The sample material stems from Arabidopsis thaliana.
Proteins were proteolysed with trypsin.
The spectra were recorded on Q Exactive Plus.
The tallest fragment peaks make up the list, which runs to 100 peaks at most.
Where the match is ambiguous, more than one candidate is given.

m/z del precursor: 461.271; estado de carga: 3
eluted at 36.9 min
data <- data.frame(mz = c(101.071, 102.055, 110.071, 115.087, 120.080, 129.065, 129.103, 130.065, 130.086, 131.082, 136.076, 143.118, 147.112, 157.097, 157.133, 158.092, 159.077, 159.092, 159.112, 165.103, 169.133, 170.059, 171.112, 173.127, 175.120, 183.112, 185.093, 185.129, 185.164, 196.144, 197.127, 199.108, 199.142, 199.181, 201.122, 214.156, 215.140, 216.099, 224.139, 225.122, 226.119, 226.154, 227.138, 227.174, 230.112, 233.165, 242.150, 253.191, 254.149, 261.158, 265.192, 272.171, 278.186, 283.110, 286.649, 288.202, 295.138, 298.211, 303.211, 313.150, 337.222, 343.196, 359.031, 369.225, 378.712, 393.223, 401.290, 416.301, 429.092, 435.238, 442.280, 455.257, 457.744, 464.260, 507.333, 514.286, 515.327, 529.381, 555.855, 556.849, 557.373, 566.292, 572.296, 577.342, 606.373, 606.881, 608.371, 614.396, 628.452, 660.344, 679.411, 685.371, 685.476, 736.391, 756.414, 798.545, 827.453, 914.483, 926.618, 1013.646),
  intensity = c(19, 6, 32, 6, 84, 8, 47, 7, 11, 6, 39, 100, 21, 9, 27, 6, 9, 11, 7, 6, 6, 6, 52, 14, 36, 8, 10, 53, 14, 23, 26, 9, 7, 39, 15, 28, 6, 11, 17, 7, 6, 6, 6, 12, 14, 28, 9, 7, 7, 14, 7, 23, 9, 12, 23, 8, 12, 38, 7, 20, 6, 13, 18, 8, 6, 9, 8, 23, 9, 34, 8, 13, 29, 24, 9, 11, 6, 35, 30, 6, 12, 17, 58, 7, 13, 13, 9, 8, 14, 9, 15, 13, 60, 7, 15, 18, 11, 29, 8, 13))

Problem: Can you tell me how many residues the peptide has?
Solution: The peptide is 12 residues long.

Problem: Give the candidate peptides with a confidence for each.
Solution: QLIISAAIHYPR - 99%

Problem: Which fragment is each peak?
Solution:
- 101.071: a1
- 110.071: imm H
- 136.076: imm Y
- 158.092: y1-NH3
- 175.120: y1
- 214.156: a2
- 224.139: b2-H2O
- 225.122: b2-NH3
- 230.112: SAA internal
- 242.150: b2
- 272.171: y2
- 286.649: y4(2+)
- 337.222: b3-H2O
- 343.196: y5(2+)
- 378.712: y6(2+)
- 393.223: AAIH internal
- 435.238: y3
- 457.744: y8(2+)
- 514.286: y9(2+)
- 572.296: y4
- 608.371: b6-H2O
- 679.411: b7-H2O
- 685.371: y5
- 756.414: y6
- 827.453: y7
- 914.483: y8